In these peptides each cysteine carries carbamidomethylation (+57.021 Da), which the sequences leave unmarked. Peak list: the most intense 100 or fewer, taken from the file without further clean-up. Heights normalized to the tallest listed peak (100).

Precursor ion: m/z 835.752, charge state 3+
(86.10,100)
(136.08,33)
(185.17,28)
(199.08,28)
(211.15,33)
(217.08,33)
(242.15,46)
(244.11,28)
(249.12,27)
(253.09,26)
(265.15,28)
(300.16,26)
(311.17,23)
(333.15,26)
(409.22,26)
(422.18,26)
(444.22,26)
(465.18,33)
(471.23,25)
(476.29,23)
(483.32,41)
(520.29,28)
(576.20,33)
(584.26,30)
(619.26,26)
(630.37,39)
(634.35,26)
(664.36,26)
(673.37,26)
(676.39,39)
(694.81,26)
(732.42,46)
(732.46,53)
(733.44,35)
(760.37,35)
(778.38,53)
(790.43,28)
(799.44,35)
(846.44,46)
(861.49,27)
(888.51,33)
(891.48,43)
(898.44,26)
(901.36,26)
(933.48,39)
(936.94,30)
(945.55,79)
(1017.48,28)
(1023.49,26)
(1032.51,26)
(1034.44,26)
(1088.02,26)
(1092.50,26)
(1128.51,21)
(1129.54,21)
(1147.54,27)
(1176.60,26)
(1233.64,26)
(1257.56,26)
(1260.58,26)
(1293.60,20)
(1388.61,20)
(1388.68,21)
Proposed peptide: IQLDEPDHDPVEIILNTSDLTK (70%)
Ion assignments:
664.36: y6
778.38: y7
891.48: y8
673.37: y12^2
242.15: b2
1388.61: b12
694.81: b12^2
1129.54: b20^2
760.37: y7-H2O
86.10: imm L/I

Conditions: Species: Homo sapiens. One-shot shotgun proteome profiling of a human induced pluripotent stem cell line without prefractionation, using a long monolithic silica C18 capillary column and a long gradient. Measurements were made in triplicate to build a customised protein database. Experimental condition: strain: 201B7 induced pluripotent stem cell line (passage 32); material: cell lysate tryptic digest. The proteins were cleaved with trypsin. Spectrometer: TripleTOF 5600.